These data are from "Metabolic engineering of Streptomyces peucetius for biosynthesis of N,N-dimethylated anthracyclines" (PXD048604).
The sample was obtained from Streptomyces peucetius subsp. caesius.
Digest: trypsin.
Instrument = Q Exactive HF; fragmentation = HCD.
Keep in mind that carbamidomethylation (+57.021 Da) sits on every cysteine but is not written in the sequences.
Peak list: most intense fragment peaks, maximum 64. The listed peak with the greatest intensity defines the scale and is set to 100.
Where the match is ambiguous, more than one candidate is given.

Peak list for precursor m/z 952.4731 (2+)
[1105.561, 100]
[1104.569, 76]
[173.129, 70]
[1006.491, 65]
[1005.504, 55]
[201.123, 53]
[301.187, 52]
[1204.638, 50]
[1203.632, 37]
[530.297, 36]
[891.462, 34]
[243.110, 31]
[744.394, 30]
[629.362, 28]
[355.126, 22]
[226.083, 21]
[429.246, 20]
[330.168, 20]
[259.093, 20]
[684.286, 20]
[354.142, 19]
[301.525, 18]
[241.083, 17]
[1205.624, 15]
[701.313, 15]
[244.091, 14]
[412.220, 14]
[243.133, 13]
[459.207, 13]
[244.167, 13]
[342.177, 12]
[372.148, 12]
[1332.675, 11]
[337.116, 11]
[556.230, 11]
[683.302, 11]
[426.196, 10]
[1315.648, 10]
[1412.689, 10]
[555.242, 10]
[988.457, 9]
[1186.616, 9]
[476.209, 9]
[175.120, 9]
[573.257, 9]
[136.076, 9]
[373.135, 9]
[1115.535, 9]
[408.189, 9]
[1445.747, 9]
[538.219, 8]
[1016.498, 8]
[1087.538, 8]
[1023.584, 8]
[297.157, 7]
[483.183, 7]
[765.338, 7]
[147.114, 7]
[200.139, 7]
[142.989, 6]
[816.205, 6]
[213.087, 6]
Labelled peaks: 147.11 [y1]; 173.13 [a2]; 201.12 [b2]; 226.08 [internal-EN-H2O]; 241.08 [internal-EE-H2O]; 243.11 [internal-NQ]; 243.13 [internal-LE]; 244.09 [internal-EN]; 244.17 [y2]; 259.09 [internal-EE]; 301.19 [y3]; 330.17 [b3]; 342.18 [internal-NQV]; 355.13 [internal-EEN-H2O]; 373.14 [internal-EEN]; 412.22 [y4-NH3]; 429.25 [y4]; 459.21 [b4]; 530.30 [y5]; 555.24 [b5-H2O]; 556.23 [b5-NH3]; 573.26 [b5]; 629.36 [y6]; 683.30 [b6-H2O]; 684.29 [b6-NH3]; 701.31 [b6]; 744.39 [y7]; 891.46 [y8]; 1005.50 [y9]; 1087.54 [y10-NH3]; 1104.57 [y10]; 1186.62 [y11-NH3]; 1203.63 [y11]; 1204.64 [y11+i]; 1445.75 [y13]
Peptide call: SLEENQVVNFDVTQGPK 0.99
PTMs: none
Chemical formula: C82H130N22O30
Error: -0.4 ppm
Protein: Cold-shock protein (OGH68_21120, A0ABY6ICN0)
Residues: 41-57
Species: Streptomyces peucetius
Measured neutral mass: 1902.932 Da